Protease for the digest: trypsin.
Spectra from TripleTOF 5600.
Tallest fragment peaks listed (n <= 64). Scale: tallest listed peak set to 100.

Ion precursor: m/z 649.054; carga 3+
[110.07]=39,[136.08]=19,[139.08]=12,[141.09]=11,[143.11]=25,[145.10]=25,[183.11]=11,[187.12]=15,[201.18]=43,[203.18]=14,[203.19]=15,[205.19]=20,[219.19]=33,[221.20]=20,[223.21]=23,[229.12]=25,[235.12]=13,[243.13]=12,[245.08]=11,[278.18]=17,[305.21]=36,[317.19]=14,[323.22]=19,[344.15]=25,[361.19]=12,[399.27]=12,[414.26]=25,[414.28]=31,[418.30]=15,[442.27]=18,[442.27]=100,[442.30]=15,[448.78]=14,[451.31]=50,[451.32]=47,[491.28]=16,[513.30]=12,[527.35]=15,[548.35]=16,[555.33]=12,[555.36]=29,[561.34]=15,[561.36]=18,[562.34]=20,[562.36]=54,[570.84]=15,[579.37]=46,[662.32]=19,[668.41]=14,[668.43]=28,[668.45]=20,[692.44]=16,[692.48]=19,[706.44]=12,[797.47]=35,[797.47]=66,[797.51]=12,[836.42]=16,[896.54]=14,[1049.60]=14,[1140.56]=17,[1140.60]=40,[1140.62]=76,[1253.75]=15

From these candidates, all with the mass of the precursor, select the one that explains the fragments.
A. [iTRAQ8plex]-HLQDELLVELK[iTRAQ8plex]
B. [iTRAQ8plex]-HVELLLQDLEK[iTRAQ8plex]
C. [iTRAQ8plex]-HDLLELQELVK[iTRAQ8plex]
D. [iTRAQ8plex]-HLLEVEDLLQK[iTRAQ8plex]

Candidate D, [iTRAQ8plex]-HLLEVEDLLQK[iTRAQ8plex]. Count of matched b and y ions: 4 for A, 5 for B, 3 for C and 12 for D.

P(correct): 99%
Interpreted peaks: 1140.62 (b7), 797.47 (b4), 562.36 (y2-NH3), 451.32 (y1), 579.37 (y2), 110.07 (H immonium), 305.21 (tag ion), 414.28 (a1), 555.36 (b2), 668.43 (b3), 442.27 (b1), 561.36 (y2-H2O), 278.18 (b2++), 527.35 (a2), 896.54 (b5), 448.78 (b5++), 1049.60 (y6), 513.30 (b6++)